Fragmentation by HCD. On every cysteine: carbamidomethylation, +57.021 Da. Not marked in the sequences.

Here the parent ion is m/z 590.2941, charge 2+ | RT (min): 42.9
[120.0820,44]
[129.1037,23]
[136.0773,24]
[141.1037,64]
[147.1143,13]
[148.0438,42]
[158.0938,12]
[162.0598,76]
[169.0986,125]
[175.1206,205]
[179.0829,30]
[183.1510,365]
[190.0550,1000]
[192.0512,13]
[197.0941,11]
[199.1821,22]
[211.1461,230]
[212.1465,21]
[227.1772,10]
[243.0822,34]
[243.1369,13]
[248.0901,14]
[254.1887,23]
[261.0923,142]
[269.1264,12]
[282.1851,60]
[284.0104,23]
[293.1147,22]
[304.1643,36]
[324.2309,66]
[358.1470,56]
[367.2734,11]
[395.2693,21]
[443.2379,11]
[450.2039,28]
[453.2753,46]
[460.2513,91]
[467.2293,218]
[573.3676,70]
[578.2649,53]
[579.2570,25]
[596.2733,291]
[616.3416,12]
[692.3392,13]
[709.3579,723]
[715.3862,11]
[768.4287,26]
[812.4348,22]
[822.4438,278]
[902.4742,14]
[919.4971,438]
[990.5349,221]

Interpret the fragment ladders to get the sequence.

Precursor neutral mass is 1178.574 Da (m/z 590.2941, charge state 2+).

y series from the C-terminal end, starting value H2O + H+ (19.018):
y1 175.1206: +156.1028 = R
y2 304.1643: +129.0437 = E
y3 467.2293: +163.0650 = Y
y4 596.2733: +129.0440 = E
y5 709.3579: +113.0846 = L/I
y6 822.4438: +113.0859 = L/I
y7 919.4971: +97.0533 = P
y8 990.5349: +71.0378 = A
MH+ exceeds the last y ion by 189.05, corresponding to M(+15.99) with the terminal +42.01

Here is the b series, read from the N-terminus and starting from a proton (1.007):
b1 190.0550: +189.0477 = M(+15.99) with the terminal +42.01
b2 261.0923: +71.0373 = A
b3 358.1470: +97.0547 = P

[Acetyl]-M[Oxidation]APLLEYER matches; calculated mass 1178.564 Da. Note that the steps do not separate L from I.

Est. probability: 99%
Peak annotations: immonium Y at 136.08, int AP-CO at 141.10, y1-NH3 at 158.09, a1 at 162.06, int AP at 169.10, y1 at 175.12, int PL-CO at 183.15, b1 at 190.06, b2-CH4SO at 197.09, int LL-CO at 199.18, int PL at 211.15, int LL at 227.18, b2-H2O at 243.08, int LE at 243.14, b2 at 261.09, int APL at 282.19, int EY at 293.11, y2 at 304.16, int PLL at 324.23, b3 at 358.15, int APLL at 395.27, y3-NH3 at 450.20, int PLLE at 453.28, y7^2 at 460.25, y3 at 467.23, y4-H2O at 578.26, y4 at 596.27, int PLLEY at 616.34, y5 at 709.36, y6 at 822.44, y7-NH3 at 902.47, y7 at 919.50, y8 at 990.53